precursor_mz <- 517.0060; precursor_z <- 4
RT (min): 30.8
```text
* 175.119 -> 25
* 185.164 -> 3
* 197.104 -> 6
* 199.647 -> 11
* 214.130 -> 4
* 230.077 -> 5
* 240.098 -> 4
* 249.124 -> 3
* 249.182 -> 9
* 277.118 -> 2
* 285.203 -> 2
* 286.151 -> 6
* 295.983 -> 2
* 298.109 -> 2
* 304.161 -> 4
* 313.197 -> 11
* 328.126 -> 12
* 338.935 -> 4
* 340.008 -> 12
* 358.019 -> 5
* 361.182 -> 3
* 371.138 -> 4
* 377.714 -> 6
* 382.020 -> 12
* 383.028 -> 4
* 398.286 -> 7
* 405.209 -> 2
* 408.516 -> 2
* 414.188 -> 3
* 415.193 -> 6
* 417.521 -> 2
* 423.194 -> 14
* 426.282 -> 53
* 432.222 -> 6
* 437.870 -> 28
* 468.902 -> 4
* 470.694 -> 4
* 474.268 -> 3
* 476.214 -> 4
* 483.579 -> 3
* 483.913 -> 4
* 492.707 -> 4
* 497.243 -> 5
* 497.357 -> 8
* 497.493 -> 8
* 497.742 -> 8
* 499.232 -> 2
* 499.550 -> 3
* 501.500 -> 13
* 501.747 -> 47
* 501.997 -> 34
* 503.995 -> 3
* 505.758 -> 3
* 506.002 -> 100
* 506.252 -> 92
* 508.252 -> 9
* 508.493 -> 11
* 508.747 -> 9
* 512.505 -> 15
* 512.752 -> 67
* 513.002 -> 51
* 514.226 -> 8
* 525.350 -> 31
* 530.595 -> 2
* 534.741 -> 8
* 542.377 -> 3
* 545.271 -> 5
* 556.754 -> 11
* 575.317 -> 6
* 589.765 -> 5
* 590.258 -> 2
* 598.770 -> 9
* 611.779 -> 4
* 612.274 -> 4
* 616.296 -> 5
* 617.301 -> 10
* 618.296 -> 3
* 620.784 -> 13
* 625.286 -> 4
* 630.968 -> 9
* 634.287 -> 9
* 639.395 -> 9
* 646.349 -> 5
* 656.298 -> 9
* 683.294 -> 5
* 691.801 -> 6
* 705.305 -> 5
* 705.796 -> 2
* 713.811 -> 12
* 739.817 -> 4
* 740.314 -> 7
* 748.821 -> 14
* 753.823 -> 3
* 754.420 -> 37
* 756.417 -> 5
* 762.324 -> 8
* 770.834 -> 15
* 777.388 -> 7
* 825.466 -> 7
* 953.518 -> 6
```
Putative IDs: {"GRVLVNDAQKVTEGQQER and a calcium ion in place of two protons (+37.947 Da), position not fixed by the fragments": 0.90}
Source protein: Transcription intermediary factor 1-beta (TRIM28, Q13263)
Protein's organism: Homo sapiens
Annotation: y1 = 175.119 | b2-NH3 = 197.104 | b2 = 214.130 | ND internal = 230.077 | a3 = 285.203 | y2-H2O = 286.151 | y2 = 304.161 | b3 = 313.197 | b7++ = 377.714 | a4 = 398.286 | y10+++ = 414.188 | y3-NH3 = 415.193 | b4 = 426.282 | y3 = 432.222 | y11+++ = 437.870 | y12+++ = 476.214 | b13+++ = 483.579 | b13+++ M+1 = 483.913 | y8++ = 492.707 | a5 = 497.357 | parent-H2O++++ = 512.505 | parent-NH3++++ = 512.752 | parent-NH3++++ M+1 = 513.002 | y13+++ = 514.226 | b5 = 525.350 | b15+++ = 545.271 | y9++ = 556.754 | y10-H2O++ = 611.779 | y10-NH3++ = 612.274 | y5 = 617.301 | y10++ = 620.784 | b17+++ = 630.968 | b6 = 639.395 | y11++ = 656.298 | y12-NH3++ = 705.305 | y12++ = 713.811 | b7 = 754.420 | y13-NH3++ = 762.324 | y13++ = 770.834 | b8 = 825.466 | b9 = 953.518

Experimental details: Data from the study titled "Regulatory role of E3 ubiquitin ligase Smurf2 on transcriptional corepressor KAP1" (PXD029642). Species of origin: Homo sapiens. Sample conditions: strain: HEK293T; material: cells; genotype: FLAG-KAP1 overexpression. Enzyme: trypsin. Spectra from Q Exactive, fragmentation method HCD.